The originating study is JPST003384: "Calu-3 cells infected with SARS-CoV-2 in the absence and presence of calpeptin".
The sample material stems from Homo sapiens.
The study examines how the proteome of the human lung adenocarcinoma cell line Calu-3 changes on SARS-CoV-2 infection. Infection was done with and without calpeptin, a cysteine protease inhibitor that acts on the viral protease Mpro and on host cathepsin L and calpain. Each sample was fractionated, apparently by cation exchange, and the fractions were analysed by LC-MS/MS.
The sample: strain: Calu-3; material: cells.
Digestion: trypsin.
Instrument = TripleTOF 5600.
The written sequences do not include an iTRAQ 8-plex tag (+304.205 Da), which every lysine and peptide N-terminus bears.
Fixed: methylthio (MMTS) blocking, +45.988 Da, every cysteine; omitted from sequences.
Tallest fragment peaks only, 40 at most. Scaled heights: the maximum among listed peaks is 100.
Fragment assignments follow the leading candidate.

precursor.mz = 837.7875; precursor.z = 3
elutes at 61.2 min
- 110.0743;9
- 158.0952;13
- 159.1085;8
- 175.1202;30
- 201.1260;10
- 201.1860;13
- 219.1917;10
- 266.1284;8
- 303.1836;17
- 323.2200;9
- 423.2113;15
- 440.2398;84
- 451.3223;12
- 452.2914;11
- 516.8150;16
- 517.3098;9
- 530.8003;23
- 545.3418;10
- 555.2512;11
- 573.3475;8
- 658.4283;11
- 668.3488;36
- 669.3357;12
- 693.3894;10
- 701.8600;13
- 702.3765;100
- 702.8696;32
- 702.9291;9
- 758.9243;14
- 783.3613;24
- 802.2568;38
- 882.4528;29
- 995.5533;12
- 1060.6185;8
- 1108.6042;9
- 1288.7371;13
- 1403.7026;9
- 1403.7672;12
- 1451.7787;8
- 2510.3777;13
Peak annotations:
m/z 175.12: y1 +R
m/z 303.18: y2 +Q
m/z 440.24: y3 +H
m/z 668.35: y5 +LD
m/z 783.36: y6 +D
m/z 882.45: y7 +V
m/z 995.55: y8 +L
m/z 1108.60: y9 +L
m/z 1451.78: y12 +LDD
m/z 1060.62: b6
m/z 530.80: b6^2+
m/z 1288.74: b8 +LD
m/z 1403.77: b9 +D
m/z 702.38: b9^2+
m/z 758.92: b10^2+ +L
m/z 158.10: y1-NH3
m/z 423.21: y3-NH3
m/z 545.34: b2-NH3
m/z 658.43: b3-NH3
m/z 266.13: int HQ
m/z 110.07: H immonium
Matches:
1. TRLQQELDDLLVDLDHQR (near certain)
Mass error: +0.4 ppm
Intensity explained: 66%
Bond coverage: 10 of 17
Order not shown by the fragments: T1-E6, L7-D8, L14-D15